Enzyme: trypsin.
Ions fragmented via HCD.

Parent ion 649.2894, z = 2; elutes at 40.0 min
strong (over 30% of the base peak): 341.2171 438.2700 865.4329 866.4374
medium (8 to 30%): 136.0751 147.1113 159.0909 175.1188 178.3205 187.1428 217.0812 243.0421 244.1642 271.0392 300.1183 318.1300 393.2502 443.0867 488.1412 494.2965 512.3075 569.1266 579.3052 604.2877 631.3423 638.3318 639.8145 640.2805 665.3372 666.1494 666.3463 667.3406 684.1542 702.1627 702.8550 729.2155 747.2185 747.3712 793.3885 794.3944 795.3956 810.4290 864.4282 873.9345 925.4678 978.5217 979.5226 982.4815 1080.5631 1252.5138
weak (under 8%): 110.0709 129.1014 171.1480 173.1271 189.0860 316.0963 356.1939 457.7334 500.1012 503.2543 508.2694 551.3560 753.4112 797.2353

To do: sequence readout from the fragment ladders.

Precursor at m/z 649.2894 and 2+, hence neutral mass 1296.564 Da.

y series, C-terminal end first, starting from the mass of water plus a proton (19.018):
y1 147.1113: +128.0935 = K
y2 244.1642: +97.0529 = P
y3 341.2171: +97.0529 = P
y4 438.2700: +97.0529 = P
y5 551.3560: +113.0860 = L/I
y7 753.4112: +202.0552 = maybe D + S; order not shown
y8 810.4290: +57.0178 = G
y9 925.4678: +115.0388 = D
y10 982.4815: +57.0137 = G
Last y -> MH+ (whole peptide): 315.09 = maybe C(+125.05) + S; order not shown

b ions: N-terminus first, starting mass one proton (1.007):
b2 316.0963: +315.0890 = maybe C(+125.05) + S; order not shown
b4 488.1412: +172.0449 = maybe D + G; order not shown
b ion 747.2185: +259.0773 = a gap, left open

Reading, N- to C-terminus: <gap 315.0890>GDG<gap 202.0552>LPPPK (unresolved stretches are given as masses). Mass does not tell L from I, so L stands for either.

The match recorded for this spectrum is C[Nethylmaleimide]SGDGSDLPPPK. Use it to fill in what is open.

315.0890 = C[Nethylmaleimide]S (calculated 315.089)
202.0552 = SD (calculated 202.059)
Whole peptide: calculated 1296.566 Da, measured 1296.564.

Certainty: confident, 99%
Ions assigned: 129.1014 (y1-H2O); 147.1113 (y1); 244.1642 (y2); 316.0963 (b2); 341.2171 (y3); 438.2700 (y4); 488.1412 (b4); 551.3560 (y5); 640.2805 (precursor-H2O++); 729.2155 (b7-H2O); 747.2185 (b7); 753.4112 (y7); 810.4290 (y8); 925.4678 (y9); 982.4815 (y10)